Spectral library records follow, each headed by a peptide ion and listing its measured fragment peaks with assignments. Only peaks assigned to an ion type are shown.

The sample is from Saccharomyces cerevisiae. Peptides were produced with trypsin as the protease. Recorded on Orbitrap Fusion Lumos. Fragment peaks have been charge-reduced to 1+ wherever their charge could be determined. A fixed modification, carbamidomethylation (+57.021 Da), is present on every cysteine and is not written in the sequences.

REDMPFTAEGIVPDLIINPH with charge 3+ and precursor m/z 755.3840
235.120 46 y2-H2O
253.130 168 y2
326.171 105 int(PDL)
367.173 58 y3
430.193 38 b7-H2O^2
438.271 121 int(IINP)
439.253 57 int(PDLI)
465.712 74 b8-H2O^2
480.258 82 y4
532.220 123 b4
539.240 39 b9^2
593.340 45 y5
666.384 89 int(PDLIIN)
706.425 71 y6
776.341 66 b6
859.378 41 b7-H2O
877.388 166 b7
918.507 661 y8
948.425 94 b8
1017.575 83 y9
1077.468 87 b9
1134.491 999 b10
1187.685 60 y11
1219.582 122 a11
1247.575 332 b11
1318.649 101 a12
1346.643 204 b12
Match confidence: 99%